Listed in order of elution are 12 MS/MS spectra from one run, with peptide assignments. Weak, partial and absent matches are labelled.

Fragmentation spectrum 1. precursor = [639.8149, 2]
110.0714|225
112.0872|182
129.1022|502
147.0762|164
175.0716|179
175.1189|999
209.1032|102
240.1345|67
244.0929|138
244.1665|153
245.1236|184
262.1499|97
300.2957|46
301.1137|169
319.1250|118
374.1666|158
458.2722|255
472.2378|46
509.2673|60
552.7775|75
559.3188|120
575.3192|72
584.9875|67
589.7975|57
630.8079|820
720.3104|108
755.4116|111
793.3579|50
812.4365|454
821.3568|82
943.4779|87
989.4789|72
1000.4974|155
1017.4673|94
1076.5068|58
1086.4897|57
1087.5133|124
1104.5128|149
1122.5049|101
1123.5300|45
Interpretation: SSSGMGGRTPVSR 99%
Fragment matches: 112.0872 (imm R-NH3) | 147.0762 (a2) | 175.0716 (b2) | 175.1189 (y1) | 244.0929 (b3-H2O) | 245.1236 (y2-NH3) | 262.1499 (y2) | 301.1137 (b4-H2O) | 319.1250 (b4) | 458.2722 (y4) | 472.2378 (y9-NH3^2) | 509.2673 (y10^2) | 552.7775 (y11^2) | 559.3188 (y5) | 630.8079 (parent-H2O^2) | 720.3104 (b8) | 755.4116 (y7-NH3) | 793.3579 (a9) | 812.4365 (y8-NH3) | 821.3568 (b9) | 943.4779 (y9-NH3) | 1000.4974 (y10-NH3) | 1086.4897 (b12-H2O) | 1104.5128 (b12)

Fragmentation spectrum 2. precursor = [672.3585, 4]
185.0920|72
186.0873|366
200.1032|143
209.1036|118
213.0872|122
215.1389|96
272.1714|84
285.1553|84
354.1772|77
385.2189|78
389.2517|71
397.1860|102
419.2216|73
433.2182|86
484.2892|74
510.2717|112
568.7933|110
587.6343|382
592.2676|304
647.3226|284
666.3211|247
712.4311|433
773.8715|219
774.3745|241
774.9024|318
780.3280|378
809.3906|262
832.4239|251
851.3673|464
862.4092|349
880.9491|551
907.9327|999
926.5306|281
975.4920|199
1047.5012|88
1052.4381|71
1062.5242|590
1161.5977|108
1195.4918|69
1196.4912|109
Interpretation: LTLKGGAAVDPDSGLEHSAHVLEKGGK 60%; alternatively something unlisted 40%
Fragment matches: 186.0873 (int GGA) | 200.1032 (int GAA) | 215.1389 (b2) | 389.2517 (y4) | 587.6343 (y17^3) | 712.4311 (b8) | 774.9024 (y15^2) | 832.4239 (y16^2) | 880.9491 (y17^2) | 926.5306 (b10)

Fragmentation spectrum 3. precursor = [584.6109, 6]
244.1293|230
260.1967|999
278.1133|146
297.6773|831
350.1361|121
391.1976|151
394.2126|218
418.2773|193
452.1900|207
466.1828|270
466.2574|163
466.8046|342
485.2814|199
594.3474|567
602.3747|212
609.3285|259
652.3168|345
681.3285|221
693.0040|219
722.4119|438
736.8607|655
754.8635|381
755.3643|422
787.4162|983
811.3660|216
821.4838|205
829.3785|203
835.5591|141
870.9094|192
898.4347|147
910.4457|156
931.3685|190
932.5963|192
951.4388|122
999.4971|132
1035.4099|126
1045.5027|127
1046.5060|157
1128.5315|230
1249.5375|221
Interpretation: AYHEQLSVAEITNACFEPANQM[Oxidation]VKCDPRHGK 60%; alternatively something unlisted 40%
Fragment matches: 297.6773 (y5^2) | 594.3474 (y5) | 755.3643 (b14-H2O^2) | 811.3660 (b7-H2O) | 829.3785 (b7) | 910.4457 (b8-H2O) | 999.4971 (b9) | 1128.5315 (b10)

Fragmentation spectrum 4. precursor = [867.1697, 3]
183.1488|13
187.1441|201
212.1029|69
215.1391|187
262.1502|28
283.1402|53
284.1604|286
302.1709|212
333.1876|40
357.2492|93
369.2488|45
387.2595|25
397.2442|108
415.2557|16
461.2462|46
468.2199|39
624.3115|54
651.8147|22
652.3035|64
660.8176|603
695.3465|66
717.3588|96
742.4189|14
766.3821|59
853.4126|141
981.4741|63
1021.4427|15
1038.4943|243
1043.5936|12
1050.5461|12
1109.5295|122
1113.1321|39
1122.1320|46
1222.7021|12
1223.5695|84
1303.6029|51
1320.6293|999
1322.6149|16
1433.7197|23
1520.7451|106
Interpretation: RTPELPLAPRPLKEGSITQGTPLK 60%; alternatively something unlisted 40%
Fragment matches: 357.2492 (y3) | 1113.1321 (b21-H2O^2) | 1122.1320 (b21^2)

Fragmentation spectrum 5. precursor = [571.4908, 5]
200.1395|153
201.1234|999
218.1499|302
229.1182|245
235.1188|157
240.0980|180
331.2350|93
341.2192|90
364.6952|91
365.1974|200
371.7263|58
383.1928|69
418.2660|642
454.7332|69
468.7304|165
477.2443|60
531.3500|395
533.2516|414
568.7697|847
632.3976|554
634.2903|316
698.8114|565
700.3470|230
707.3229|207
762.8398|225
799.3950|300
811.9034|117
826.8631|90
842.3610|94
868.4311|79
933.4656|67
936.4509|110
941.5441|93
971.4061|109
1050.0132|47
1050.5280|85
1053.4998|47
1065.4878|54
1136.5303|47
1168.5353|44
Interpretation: DLANLEVPHELPTKQDGSGVKGYEEK 60%; alternatively something unlisted 40%
Fragment matches: 201.1234 (a2) | 229.1182 (b2) | 477.2443 (int PHEL) | 700.3470 (y19^3) | 811.9034 (y15^2) | 868.4311 (y16^2) | 1050.0132 (y19^2) | 1053.4998 (y10) | 1168.5353 (y11)
Probable second peptide in the scan: EDDRVAIHEAMEQQTISIAK (4+, m/z 571.79): 218.1499 (y2) | 418.2660 (y4) | 936.4509 (b8) | 1065.4878 (b9) | 1136.5303 (b10)

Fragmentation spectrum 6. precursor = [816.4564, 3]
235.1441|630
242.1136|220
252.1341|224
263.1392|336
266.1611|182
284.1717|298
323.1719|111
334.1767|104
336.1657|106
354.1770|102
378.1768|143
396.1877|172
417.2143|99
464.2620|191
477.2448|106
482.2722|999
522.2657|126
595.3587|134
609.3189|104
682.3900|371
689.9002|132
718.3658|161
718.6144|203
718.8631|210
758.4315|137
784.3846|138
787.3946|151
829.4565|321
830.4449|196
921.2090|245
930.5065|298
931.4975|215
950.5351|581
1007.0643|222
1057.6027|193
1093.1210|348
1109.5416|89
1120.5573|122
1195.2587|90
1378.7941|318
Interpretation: YVATLGVEVHPLVFHTNRGPIK 90%
Fragment matches: 235.1441 (a2) | 263.1392 (b2) | 334.1767 (b3) | 417.2143 (b4-H2O) | 689.9002 (b13^2) | 758.4315 (y13^2) | 930.5065 (b17-H2O^2) | 950.5351 (y17^2) | 1007.0643 (y18^2) | 1057.6027 (y19^2) | 1093.1210 (y20^2) | 1378.7941 (b13)

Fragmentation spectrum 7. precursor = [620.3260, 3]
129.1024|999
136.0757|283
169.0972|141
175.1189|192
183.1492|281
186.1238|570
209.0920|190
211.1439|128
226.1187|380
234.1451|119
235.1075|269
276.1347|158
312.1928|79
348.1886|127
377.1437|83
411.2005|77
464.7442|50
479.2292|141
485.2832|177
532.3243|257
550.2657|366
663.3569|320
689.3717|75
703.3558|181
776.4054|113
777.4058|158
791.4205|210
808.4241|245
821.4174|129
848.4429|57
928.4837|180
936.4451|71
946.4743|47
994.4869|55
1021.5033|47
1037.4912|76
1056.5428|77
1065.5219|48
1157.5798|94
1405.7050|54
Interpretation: DKPITFTQHQMPLFR 99%
Fragment matches: 175.1189 (y1) | 226.1187 (b2-H2O) | 312.1928 (int PIT) | 464.7442 (y7^2) | 532.3243 (y4) | 703.3558 (y11^2) | 791.4205 (y6) | 808.4241 (y13^2) | 928.4837 (y7) | 1056.5428 (y8) | 1157.5798 (y9) | 1405.7050 (y11)

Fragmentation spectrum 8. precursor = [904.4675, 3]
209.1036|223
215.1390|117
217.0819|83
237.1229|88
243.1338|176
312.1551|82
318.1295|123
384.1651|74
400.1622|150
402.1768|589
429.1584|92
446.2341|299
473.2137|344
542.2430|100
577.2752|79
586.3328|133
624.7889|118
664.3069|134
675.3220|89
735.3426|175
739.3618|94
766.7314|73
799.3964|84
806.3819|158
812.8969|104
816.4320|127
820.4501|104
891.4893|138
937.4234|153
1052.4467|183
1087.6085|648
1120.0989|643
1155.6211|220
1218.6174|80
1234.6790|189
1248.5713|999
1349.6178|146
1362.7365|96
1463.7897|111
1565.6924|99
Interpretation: TYHAPAQQLTHTQFPVASSISLASR 90%
Fragment matches: 209.1036 (int HA) | 215.1390 (int LT) | 237.1229 (a2) | 384.1651 (b3-H2O) | 402.1768 (b3) | 473.2137 (b4) | 739.3618 (b13^2) | 812.8969 (b14^2) | 816.4320 (y23^3) | 820.4501 (y8) | 891.4893 (y9) | 1087.6085 (y11) | 1120.0989 (y21^2) | 1155.6211 (y22^2) | 1234.6790 (y12) | 1362.7365 (y13) | 1463.7897 (y14)

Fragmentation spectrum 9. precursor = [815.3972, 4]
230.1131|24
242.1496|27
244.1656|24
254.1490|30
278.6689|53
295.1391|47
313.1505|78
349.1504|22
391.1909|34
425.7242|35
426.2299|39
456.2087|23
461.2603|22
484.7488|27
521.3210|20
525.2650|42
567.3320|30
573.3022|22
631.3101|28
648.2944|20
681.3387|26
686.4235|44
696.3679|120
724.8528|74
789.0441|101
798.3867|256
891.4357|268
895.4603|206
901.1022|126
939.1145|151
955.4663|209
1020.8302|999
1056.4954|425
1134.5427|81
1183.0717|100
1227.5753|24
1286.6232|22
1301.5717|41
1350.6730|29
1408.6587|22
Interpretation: GATTIDGAGFGIDRPAELSKEDDEYEAFRK 60%; alternatively something unlisted 40%
Fragment matches: 230.1131 (b3) | 313.1505 (b4-H2O) | 521.3210 (y4) | 939.1145 (y25^3) | 1286.6232 (y22^2) | 1301.5717 (y10)

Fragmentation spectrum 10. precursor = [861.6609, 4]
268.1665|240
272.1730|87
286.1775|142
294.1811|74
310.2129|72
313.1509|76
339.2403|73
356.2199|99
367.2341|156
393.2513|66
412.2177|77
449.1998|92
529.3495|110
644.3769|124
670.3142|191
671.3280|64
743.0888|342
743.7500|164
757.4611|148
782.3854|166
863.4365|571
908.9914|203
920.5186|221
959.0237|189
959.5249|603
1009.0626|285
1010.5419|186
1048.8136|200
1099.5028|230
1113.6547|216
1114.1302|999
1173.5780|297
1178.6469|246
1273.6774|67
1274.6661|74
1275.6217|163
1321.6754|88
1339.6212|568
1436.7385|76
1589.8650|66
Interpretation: KVGEEQGQENPPDHDPIHDQSWYLDQILR 90%
Fragment matches: 268.1665 (b3-NH3) | 529.3495 (y4) | 644.3769 (y5) | 671.3280 (b6) | 757.4611 (y6) | 782.3854 (y19^3) | 920.5186 (y7) | 1099.5028 (b10) | 1275.6217 (b12-H2O) | 1321.6754 (y10) | 1436.7385 (y11)

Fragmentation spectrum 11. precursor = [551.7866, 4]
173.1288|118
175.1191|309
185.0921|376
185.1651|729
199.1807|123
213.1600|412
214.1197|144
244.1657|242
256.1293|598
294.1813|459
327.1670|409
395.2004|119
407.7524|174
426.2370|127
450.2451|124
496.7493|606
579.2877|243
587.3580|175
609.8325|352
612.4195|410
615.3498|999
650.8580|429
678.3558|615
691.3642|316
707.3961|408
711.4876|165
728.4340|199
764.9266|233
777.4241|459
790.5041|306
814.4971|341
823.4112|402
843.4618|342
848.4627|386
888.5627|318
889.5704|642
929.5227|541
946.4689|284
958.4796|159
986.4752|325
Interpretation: ARVDSFFYILGYNPETRR 60%; alternatively something unlisted 40%
Fragment matches: 175.1191 (y1) | 496.7493 (y8^2) | 609.8325 (y10^2) | 691.3642 (y11^2) | 823.4112 (b7) | 958.4796 (a8) | 986.4752 (b8)

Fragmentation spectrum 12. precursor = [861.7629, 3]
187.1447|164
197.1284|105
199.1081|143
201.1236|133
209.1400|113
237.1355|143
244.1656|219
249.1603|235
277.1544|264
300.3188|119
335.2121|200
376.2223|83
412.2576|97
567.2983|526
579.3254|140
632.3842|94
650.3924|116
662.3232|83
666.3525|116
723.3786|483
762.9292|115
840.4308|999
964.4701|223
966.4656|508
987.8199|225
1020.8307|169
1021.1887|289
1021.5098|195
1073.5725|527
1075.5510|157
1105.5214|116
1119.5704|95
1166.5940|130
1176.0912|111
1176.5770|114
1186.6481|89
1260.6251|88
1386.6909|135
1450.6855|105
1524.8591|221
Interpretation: YLVLDEADRM[Oxidation]LDMGFEPQIRR 90%
Fragment matches: 249.1603 (a2) | 277.1544 (b2) | 335.2121 (y5^2) | 376.2223 (b3) | 567.2983 (y9^2) | 840.4308 (parent-CH4SO^3) | 1075.5510 (b9) | 1386.6909 (b12-CH4SO) | 1450.6855 (b12)

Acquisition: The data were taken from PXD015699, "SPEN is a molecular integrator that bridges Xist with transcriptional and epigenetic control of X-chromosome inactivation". The sample was prepared from Mus musculus. The sample: material: nuclear extract; extract: GFP-trap immunoprecipitate. Proteins were cut into peptides with trypsin. Spectra were acquired by HCD fragmentation; the instrument was Q Exactive HF-X.